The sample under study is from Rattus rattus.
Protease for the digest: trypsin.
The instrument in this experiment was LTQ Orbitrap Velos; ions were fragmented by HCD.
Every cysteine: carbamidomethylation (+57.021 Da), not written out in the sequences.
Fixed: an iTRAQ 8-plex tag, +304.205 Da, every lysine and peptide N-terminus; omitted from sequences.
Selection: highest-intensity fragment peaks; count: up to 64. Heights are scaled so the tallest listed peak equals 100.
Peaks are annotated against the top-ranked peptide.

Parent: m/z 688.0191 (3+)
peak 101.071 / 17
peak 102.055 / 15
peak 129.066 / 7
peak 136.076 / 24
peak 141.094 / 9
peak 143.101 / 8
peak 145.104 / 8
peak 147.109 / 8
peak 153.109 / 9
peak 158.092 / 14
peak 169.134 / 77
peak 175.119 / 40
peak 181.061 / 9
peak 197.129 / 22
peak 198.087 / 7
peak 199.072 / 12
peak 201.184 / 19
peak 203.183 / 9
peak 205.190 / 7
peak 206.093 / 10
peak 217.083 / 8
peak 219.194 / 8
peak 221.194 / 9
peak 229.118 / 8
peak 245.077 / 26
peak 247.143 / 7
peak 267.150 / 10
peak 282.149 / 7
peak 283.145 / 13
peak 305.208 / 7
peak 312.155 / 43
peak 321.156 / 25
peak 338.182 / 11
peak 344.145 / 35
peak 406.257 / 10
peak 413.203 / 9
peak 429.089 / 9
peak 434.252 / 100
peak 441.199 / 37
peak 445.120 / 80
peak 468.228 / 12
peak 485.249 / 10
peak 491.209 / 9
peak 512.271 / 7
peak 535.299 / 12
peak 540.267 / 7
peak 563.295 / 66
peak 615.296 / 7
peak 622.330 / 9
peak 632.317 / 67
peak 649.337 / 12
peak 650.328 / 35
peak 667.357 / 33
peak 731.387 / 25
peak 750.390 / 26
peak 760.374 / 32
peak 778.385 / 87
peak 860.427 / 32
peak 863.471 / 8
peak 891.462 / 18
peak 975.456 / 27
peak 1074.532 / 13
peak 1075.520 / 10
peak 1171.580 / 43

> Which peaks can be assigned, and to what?
- imm(Q), 101.07
- imm(E), 102.06
- imm(Y), 136.08
- y1-NH3, 158.09
- int(PV-CO), 169.13
- y1, 175.12
- int(PV), 197.13
- int(ES-H2O), 199.07
- int(ES), 217.08
- int(EV), 229.12
- int(DE), 245.08
- int(VF), 247.14
- intact tag, 305.21
- int(PVD), 312.16
- y2-NH3, 321.16
- y2, 338.18
- int(VDE), 344.15
- a1, 406.26
- b1, 434.25
- int(PVDE), 441.20
- y3-NH3, 468.23
- y3, 485.25
- int(DEVF), 491.21
- a2, 535.30
- int(PVDEV), 540.27
- b2, 563.30
- y4-NH3, 615.30
- a3, 622.33
- y4, 632.32
- b3, 650.33
- y5, 731.39
- a4, 750.39
- b4-H2O, 760.37
- b4, 778.39
- y6, 860.43
- a5, 863.47
- b5, 891.46
- y7, 975.46
- y8, 1074.53
- y8 isotope, 1075.52
- y9, 1171.58

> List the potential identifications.
EESQIPVDEVFFYR
Reliability: firm, 99%

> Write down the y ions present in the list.
y1, y2, y3, y4, y5, y6, y7, y8 and y9.

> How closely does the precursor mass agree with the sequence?
The calculated m/z is 688.0193, so the error is -0.3 ppm.